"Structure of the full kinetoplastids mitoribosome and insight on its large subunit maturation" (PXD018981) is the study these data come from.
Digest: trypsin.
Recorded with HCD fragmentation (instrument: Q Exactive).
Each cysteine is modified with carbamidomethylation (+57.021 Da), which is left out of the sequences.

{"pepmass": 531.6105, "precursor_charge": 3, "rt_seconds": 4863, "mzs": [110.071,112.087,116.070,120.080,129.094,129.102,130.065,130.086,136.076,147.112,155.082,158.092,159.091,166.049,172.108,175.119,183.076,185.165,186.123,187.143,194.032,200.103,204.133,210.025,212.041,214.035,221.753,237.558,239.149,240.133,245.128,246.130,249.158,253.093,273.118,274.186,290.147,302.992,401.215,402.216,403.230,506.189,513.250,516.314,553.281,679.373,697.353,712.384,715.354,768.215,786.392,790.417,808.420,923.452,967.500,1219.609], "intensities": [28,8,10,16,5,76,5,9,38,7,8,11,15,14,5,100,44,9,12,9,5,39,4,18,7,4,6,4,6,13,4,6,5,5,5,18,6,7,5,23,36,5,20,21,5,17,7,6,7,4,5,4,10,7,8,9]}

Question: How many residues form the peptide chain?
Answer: 12 residues long.

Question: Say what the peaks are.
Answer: 175.119 is y1 +R, 290.147 is y2 +D, 403.230 is y3 +L, 516.314 is y4 +L, 679.373 is y5 +Y, 808.420 is y6 +E, 923.452 is y7 +D, 200.103 is b2 +AQ, 158.092 is y1-NH3, 273.118 is y2-NH3, 790.417 is y6-H2O, 183.076 is b2-NH3, 172.108 is a2, 112.087 is imm R-NH3, 136.076 is imm Y, 159.091 is imm W

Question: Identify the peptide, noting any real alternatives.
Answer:
- AQKWRDEYLLDR [99%]

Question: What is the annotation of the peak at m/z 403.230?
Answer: m/z 403.230 is due to y3, that is, the last 3 residues (LDR), charge 1+.